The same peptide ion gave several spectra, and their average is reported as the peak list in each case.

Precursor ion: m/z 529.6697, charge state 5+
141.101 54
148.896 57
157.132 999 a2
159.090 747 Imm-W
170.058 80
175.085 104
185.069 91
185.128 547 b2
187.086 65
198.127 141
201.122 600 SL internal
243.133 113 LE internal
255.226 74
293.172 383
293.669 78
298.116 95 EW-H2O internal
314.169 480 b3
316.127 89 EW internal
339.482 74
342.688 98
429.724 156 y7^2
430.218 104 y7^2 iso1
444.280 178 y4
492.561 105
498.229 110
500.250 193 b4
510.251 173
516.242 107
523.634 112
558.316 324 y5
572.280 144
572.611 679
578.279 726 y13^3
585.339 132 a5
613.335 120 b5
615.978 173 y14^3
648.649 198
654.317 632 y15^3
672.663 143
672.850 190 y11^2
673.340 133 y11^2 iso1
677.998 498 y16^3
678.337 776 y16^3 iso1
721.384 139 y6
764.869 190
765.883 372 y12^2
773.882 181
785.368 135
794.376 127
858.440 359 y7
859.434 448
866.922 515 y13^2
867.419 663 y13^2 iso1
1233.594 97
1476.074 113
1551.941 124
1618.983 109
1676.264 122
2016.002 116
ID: ALEWLADIW(ox)WDDKKHYNPSLK (0.60); or ALEWLADIWW(ox)DDKKHYNPSLK (0.35)

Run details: These are HCD spectra.